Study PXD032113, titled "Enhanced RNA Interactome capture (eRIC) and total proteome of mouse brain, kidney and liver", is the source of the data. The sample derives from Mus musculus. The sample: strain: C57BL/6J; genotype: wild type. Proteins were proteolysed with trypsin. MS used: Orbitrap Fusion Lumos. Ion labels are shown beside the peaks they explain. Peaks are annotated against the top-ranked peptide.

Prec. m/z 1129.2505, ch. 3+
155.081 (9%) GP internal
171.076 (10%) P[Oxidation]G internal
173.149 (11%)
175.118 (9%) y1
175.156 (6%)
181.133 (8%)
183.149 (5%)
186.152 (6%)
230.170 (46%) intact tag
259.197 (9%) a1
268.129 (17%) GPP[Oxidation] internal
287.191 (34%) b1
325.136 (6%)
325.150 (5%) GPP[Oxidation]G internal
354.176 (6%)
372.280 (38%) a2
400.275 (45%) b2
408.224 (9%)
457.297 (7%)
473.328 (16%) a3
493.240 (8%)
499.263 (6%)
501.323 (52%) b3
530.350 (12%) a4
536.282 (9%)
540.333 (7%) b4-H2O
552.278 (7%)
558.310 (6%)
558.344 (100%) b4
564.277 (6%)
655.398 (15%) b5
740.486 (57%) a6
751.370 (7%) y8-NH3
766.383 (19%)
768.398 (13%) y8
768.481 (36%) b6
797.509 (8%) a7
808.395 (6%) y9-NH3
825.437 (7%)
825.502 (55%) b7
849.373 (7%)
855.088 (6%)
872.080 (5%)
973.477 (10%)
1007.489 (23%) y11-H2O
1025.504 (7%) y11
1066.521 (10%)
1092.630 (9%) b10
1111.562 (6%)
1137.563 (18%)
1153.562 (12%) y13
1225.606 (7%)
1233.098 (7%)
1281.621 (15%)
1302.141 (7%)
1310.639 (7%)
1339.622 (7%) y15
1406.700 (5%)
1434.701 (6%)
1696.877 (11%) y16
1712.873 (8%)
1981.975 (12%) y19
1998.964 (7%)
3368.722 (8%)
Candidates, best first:
  [TMT6plex]-GLTGPIGPP[Oxidation]GP[Oxidation]AGAP[Oxidation]GDK[TMT6plex]GEAGP[Oxidation]SGPP[Oxidation]GPTGAR (prob. 45%)
  [TMT6plex]-GLTGPIGPP[Oxidation]GP[Oxidation]AGAP[Oxidation]GDK[TMT6plex]GEAGP[Oxidation]SGPPGP[Oxidation]TGAR (prob. 15%)
  anything else (prob. 40%)
Observed mass: 3384.730 Da